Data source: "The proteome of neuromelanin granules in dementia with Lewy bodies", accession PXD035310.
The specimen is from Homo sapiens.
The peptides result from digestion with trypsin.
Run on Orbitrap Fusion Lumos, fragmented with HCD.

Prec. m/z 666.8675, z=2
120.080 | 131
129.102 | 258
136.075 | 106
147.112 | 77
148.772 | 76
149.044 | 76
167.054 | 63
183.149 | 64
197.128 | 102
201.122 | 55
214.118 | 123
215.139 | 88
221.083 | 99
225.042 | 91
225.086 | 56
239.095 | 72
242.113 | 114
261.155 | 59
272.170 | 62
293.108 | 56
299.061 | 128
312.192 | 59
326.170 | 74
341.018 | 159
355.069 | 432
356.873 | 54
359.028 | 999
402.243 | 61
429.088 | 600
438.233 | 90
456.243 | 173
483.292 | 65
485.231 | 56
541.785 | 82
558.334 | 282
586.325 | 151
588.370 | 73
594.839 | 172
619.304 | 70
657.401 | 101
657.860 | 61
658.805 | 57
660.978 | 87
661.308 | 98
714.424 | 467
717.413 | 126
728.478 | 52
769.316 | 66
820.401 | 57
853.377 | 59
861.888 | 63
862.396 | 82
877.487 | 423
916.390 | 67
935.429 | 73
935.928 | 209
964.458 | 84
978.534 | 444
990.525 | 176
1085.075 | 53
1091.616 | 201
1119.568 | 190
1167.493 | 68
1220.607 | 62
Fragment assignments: imm(Y) 136.075; a2 214.118; b2 242.113; int. PLT 312.192; y3 402.243; b4-H2O 438.233; b4 456.243; y5 558.334; y11-NH3(2+) 586.325; y11(2+) 594.839; b5 619.304; y6 657.401; precursor-H2O(2+) 657.860; y7 714.424; y8 877.487; y9 978.534; y10 1091.616
Likeliest peptide: (+57.02)-SPLTYGVGVLNR
Confidence in the match: 85%
Next best: none in contention
Chemical formula: C59H97N17O18 | Explained intensity: 34% | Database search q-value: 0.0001 | Precursor neutral mass: 1331.720 Da